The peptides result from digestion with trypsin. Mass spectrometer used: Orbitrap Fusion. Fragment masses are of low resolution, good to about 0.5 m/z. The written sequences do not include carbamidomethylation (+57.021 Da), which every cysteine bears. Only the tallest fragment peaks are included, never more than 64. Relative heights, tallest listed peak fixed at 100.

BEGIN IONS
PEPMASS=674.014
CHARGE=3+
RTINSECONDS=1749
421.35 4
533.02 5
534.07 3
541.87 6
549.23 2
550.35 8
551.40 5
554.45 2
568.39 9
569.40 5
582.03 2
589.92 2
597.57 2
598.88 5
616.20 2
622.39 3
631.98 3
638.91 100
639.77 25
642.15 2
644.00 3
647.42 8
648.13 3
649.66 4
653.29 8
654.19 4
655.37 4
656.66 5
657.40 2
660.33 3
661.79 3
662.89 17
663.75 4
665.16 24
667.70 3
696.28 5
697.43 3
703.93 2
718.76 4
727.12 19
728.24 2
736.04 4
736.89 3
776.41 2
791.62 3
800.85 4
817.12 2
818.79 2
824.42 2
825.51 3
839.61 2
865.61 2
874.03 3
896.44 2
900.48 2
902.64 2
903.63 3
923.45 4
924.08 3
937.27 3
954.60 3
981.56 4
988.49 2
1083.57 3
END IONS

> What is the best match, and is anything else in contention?
LVQQVQQNQEQFEFVR
Confidence: 99%
Could also be: none found

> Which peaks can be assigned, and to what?
421.35 [y(3)] | 568.39 [b(5)] | 727.12 [y(11)^2+ or b(12)-18^2+] | 824.42 [b(7)] | 825.51 [y(6)] | 954.60 [y(7)]

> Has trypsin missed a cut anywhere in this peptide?
None.

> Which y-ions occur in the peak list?
y3, y6 and y7.

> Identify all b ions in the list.
b5 and b7.

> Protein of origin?
Uncharacterized protein (B2M23_09760, A0AAC9QU83), residues 717 to 732; the same sequence is also encoded elsewhere (other genes: 1).